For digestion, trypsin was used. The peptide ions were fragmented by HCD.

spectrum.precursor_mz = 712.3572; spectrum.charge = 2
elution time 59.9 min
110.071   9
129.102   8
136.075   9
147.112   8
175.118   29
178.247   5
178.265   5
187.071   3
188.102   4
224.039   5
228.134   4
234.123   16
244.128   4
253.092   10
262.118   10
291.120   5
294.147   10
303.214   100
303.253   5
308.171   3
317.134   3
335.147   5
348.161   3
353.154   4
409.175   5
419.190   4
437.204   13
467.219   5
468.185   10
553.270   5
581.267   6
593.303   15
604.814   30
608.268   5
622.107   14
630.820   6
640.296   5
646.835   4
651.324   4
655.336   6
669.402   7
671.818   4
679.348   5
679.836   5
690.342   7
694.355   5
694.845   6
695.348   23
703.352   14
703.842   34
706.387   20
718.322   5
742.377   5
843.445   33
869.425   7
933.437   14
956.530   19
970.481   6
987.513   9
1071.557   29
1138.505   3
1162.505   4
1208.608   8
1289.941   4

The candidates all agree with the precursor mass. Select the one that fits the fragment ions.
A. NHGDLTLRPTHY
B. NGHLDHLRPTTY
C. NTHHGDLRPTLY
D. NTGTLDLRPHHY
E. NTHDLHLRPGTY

E, i.e. NTHDLHLRPGTY. A count of matched b and y ions gives 1 for A, 1 for B, 5 for C, 3 for D and 14 for E.

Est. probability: 0.99
Peak identities:
imm. H	110.071
imm. Y	136.075
a2	188.102
int HD	253.092
b3-H2O	335.147
b3	353.154
y4-H2O	419.190
y4	437.204
b4	468.185
a5	553.270
b5	581.267
y5	593.303
y10²⁺	604.814
y11²⁺	655.336
p-H2O²⁺	703.352
p-NH3²⁺	703.842
y6	706.387
b6	718.322
y7	843.445
y8	956.530
b8-NH3	970.481
b8	987.513
y9	1071.557
y10	1208.608